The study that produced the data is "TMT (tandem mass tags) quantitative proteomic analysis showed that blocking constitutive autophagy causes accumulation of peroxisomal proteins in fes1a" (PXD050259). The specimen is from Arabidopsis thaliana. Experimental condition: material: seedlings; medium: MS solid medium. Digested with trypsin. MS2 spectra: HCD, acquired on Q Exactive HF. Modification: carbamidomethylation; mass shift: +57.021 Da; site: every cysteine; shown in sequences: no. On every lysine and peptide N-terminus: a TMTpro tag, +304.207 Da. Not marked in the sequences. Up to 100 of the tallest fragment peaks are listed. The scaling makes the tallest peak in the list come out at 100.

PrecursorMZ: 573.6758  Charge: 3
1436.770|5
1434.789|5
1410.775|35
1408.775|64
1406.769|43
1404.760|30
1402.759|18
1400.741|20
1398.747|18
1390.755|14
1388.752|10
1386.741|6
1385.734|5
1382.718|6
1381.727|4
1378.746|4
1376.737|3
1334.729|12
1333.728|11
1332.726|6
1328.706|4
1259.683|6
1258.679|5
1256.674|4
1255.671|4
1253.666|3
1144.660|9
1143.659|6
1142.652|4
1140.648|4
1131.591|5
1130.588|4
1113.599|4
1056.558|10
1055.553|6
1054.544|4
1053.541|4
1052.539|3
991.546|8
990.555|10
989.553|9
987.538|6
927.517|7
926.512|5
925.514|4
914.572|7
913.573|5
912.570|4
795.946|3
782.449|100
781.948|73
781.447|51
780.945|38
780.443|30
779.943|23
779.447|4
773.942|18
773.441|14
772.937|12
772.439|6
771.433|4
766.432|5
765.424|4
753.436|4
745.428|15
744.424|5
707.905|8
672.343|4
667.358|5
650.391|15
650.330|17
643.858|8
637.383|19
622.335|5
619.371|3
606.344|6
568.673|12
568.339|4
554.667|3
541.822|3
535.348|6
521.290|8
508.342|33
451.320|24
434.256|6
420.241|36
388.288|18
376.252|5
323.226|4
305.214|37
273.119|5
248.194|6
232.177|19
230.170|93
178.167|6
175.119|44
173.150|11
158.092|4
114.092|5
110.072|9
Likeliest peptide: DTEKEGK (high)
Chemical formula: C56[13C]21H130N12[15N]6O24
Theoretical neutral mass: 1718.0032 Da
Intensity explained: 16%
Bond coverage: 6 of 6
Precursor neutral mass: 1718.006 Da
Residues the ladder does not order: none
Fragment ions:
305.214: intact tag
420.241: b1
451.320: y1
508.342: y2
521.290: b2
535.348: y4^2
541.822: b4^2
606.344: b5^2
619.371: y3-H2O
622.335: a3
637.383: y3
650.330: b3
650.391: y6^2